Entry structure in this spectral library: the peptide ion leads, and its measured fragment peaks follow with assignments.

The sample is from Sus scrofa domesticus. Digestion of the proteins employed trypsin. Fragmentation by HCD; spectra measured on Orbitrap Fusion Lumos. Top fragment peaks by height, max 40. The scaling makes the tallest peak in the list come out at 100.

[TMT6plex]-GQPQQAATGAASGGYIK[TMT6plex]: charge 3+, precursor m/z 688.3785
pic 110.0711 intensité 14; pic 136.0754 intensité 10 <imm Y>;
pic 175.1186 intensité 26; pic 188.1592 intensité 9;
pic 226.1181 intensité 14; pic 230.1697 intensité 100 <intact tag>;
pic 265.1679 intensité 12; pic 287.1910 intensité 9 <b1>;
pic 310.1391 intensité 8; pic 320.6840 intensité 20;
pic 331.2174 intensité 11; pic 337.1501 intensité 9;
pic 376.2755 intensité 48 <y1>; pic 384.7133 intensité 21;
pic 387.2547 intensité 8 <a2>; pic 401.2867 intensité 22;
pic 415.2499 intensité 48 <b2>; pic 420.2319 intensité 30;
pic 489.2869 intensité 10 <y8-H2O 2+>; pic 489.3594 intensité 21 <y2>;
pic 560.3240 intensité 27; pic 577.3503 intensité 26;
pic 598.3301 intensité 12; pic 602.3348 intensité 9;
pic 634.8607 intensité 20; pic 640.3608 intensité 26 <b4>;
pic 656.3765 intensité 47; pic 660.3869 intensité 24;
pic 671.3916 intensité 22; pic 709.4442 intensité 9 <y4>;
pic 710.4183 intensité 10; pic 766.4650 intensité 14 <y5>;
pic 768.4190 intensité 18 <b5>; pic 839.4561 intensité 15 <b6>;
pic 853.4973 intensité 14 <y6>; pic 911.4670 intensité 16;
pic 955.5188 intensité 15; pic 1111.5883 intensité 8;
pic 1153.6204 intensité 9; pic 1154.6169 intensité 10
Est. probability: 99%

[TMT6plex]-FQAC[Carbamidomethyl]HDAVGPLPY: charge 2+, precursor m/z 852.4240
pic 110.0712 intensité 15 <imm H>; pic 138.0548 intensité 3;
pic 175.1187 intensité 4; pic 176.1594 intensité 4;
pic 183.1489 intensité 4; pic 188.1594 intensité 4;
pic 230.1699 intensité 53 <intact tag>; pic 230.1765 intensité 3;
pic 253.0928 intensité 10 <int HD>; pic 279.1336 intensité 36 <y2>;
pic 349.2438 intensité 3 <a1>; pic 365.2390 intensité 7;
pic 376.2757 intensité 10; pic 377.2388 intensité 8 <b1>;
pic 391.7107 intensité 4; pic 393.2337 intensité 20;
pic 413.1235 intensité 4 <int C[Carbamidomethyl]HD>; pic 423.2180 intensité 12;
pic 436.2759 intensité 6; pic 437.2155 intensité 11;
pic 458.7367 intensité 11; pic 464.2710 intensité 17;
pic 480.7314 intensité 4; pic 494.7290 intensité 100 <b6 2+>;
pic 505.2971 intensité 18 <b2>; pic 530.2476 intensité 15 <b7 2+>;
pic 548.3395 intensité 6 <a3>; pic 556.7788 intensité 7;
pic 576.3343 intensité 24 <b3>; pic 645.3556 intensité 7 <y6>;
pic 648.3557 intensité 6; pic 677.3821 intensité 4;
pic 705.3768 intensité 6; pic 708.3698 intensité 14 <a4>;
pic 736.3647 intensité 42 <b4>; pic 824.4496 intensité 6;
pic 845.4299 intensité 3 <a5>; pic 873.4233 intensité 4 <b5>;
pic 988.4497 intensité 25 <b6>; pic 1059.4866 intensité 6 <b7>
Est. probability: 99%

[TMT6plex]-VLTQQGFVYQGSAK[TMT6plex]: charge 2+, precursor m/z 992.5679
pic 110.0712 intensité 12; pic 120.0807 intensité 4 <imm F>;
pic 136.0756 intensité 5 <imm Y>; pic 138.0548 intensité 5;
pic 173.1494 intensité 4; pic 176.1594 intensité 4;
pic 181.5926 intensité 6; pic 186.1525 intensité 4;
pic 188.1593 intensité 8; pic 230.1697 intensité 100 <intact tag>;
pic 240.0975 intensité 4; pic 297.1186 intensité 4;
pic 301.2431 intensité 30 <a1>; pic 329.2381 intensité 42 <b1>;
pic 333.1551 intensité 4 <int QGF>; pic 376.2753 intensité 16 <y1>;
pic 414.3268 intensité 4 <a2>; pic 442.3219 intensité 24 <b2>;
pic 447.3122 intensité 9 <y2>; pic 491.2652 intensité 6;
pic 499.3429 intensité 4; pic 515.3746 intensité 4 <a3>;
pic 525.3580 intensité 4 <b3-H2O>; pic 534.3433 intensité 6 <y3>;
pic 543.3691 intensité 14 <b3>; pic 560.3960 intensité 5;
pic 591.3646 intensité 13 <y4>; pic 604.3491 intensité 4;
pic 643.4326 intensité 4 <a4>; pic 671.4272 intensité 9 <b4>;
pic 702.3969 intensité 5 <y5-NH3>; pic 718.3913 intensité 5;
pic 719.4217 intensité 5 <y5>; pic 799.4846 intensité 7 <b5>;
pic 846.4493 intensité 4; pic 856.5048 intensité 9 <b6>;
pic 882.4841 intensité 7 <y6>; pic 975.5789 intensité 6 <a7>;
pic 976.5808 intensité 6 <a7 isotope>; pic 1003.5734 intensité 7 <b7>
Est. probability: 99%